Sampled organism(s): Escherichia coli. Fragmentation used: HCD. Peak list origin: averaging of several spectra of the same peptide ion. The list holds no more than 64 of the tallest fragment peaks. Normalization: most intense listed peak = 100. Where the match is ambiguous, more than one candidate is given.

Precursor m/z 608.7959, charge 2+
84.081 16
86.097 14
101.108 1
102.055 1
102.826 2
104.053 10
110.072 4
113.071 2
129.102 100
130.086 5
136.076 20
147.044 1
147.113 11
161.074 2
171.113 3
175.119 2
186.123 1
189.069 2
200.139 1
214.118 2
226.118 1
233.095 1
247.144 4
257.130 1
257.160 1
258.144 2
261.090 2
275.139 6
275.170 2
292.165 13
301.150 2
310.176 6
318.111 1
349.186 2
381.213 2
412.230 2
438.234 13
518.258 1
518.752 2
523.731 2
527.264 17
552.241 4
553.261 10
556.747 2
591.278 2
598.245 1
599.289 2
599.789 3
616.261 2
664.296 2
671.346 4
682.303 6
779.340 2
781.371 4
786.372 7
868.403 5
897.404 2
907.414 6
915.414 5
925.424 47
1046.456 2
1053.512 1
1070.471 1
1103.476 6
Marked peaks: 147.113 -> y1 +K; 310.176 -> y2 +Y; 381.213 -> y3 +A; 438.234 -> y4 +G; 553.261 -> y5 +N[+0.9840]; 682.303 -> y6 +E; 781.371 -> y7 +V; 868.403 -> y8 +S; 925.424 -> y9 +G; 1053.512 -> y10 +K; 527.264 -> y10++; 292.165 -> b2 +YK; 349.186 -> b3 +G; 907.414 -> b9; 1070.471 -> b10 +Y; 129.102 -> y1-H2O; 130.086 -> y1-NH3; 664.296 -> y6-H2O; 518.752 -> y10-NH3++; 275.139 -> b2-NH3; 518.258 -> b5-NH3; 599.789 -> precursor-H2O++; 186.123 -> int. KG; 84.081 -> imm(K-NH3); 101.108 -> imm(K); 102.055 -> imm(E); 136.076 -> imm(Y)
Best hit: YKGSVEN[+0.9840]GAYK [0.99]
Modifications: deamidation on N7
Share of listed intensity explained: 74%
Protein: Outer membrane protein A (ompA, P0A910)
Residues: 84-94
Species: Escherichia coli
Order taken from the database: none